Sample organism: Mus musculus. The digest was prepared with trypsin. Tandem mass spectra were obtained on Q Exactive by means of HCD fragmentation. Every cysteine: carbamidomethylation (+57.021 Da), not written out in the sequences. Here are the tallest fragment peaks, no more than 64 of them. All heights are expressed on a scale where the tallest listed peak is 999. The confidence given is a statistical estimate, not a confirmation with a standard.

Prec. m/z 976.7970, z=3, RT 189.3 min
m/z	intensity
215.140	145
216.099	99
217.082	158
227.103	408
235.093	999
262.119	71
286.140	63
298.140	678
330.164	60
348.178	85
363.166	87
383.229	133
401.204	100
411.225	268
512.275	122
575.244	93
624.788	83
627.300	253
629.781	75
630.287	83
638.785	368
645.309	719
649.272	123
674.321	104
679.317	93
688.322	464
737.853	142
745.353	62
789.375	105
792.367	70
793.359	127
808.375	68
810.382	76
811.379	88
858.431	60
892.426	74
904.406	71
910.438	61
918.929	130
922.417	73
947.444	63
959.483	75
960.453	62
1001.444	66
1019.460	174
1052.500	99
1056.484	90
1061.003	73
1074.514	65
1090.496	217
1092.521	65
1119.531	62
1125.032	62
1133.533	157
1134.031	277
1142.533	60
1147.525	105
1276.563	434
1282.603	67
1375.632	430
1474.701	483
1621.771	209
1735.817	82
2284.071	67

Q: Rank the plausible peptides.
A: GYSFGHPSSVAGEVVFNTGLGGYPEALTD
Certainty: 99%
Other candidates: -

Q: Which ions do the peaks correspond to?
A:
y(2) 235.093
y(6) 645.309
PEA internal 298.140
b(15) 1474.701
b(14)++ 688.322
b(13) 1276.563
b(14) 1375.632
PE internal 227.103
b(13)++ 638.785
b(23)-NH3++ 1134.031
PEAL internal 411.225
y(6)-H2O 627.300
b(11) 1090.496
b(16) 1621.771
b(10) 1019.460
y(2)-H2O 217.082
b(23)-H2O++ 1133.533
LT internal 215.140
b(15)++ 737.853
b(18)++ 918.929
b(6) 649.272
PEALT internal 512.275
b(12) 1147.525
y(4)-H2O 401.204
NT internal 216.099
b(22)-NH3++ 1052.500
b(14)-H2O++ 679.317
b(16)++ 811.379
FNT internal 363.166
y(3) 348.178
b(13)-H2O++ iso1 630.287
b(17) 1735.817
b(13)-H2O++ 629.781
y(9) 922.417
b(22)++ 1061.003
y(9)-H2O 904.406
FN internal 262.119
y(7) 808.375
b(23) 2284.071
b(26)-NH3++ 1282.603
b(10)-H2O 1001.444
y(11) 1092.521
y(11)-H2O 1074.514
GEV internal 286.140
b(19)++ 947.444
a(12) 1119.531
y(3)-H2O 330.164
b(23)++ 1142.533